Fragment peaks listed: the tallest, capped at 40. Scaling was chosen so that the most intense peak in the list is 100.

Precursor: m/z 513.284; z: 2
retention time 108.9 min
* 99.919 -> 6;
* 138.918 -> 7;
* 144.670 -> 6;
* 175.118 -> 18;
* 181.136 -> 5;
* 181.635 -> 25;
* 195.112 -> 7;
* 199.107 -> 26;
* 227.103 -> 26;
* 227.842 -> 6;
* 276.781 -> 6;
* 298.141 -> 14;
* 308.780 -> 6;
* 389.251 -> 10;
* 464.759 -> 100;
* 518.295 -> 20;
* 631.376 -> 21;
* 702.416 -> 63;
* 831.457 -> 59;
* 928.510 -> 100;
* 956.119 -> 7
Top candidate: PPEALEITR
Posterior probability: 99%
Could also be: none close
Formula: C45H76N12O15 | Calculated monoisotopic mass: 1024.5553 Da | Bond coverage: 7 of 8 | Peptide ends: one end was not made by the enzyme
Explained peaks: 175.118 is y1, 195.112 is b2, 199.107 is PE-28 internal, 227.103 is PE internal, 298.141 is PEA internal, 389.251 is y3, 464.759 is y8(2+), 518.295 is y4, 631.376 is y5, 702.416 is y6, 831.457 is y7, 928.510 is y8

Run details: Sampled organism(s): Arabidopsis thaliana. Recorded for this sample: genotype: DCS3 overexpression (HA tag); treatment: immunoprecipitation bait DCS3 (HA tag). The protease here was trypsin. Spectra from Orbitrap Fusion, fragmentation method HCD.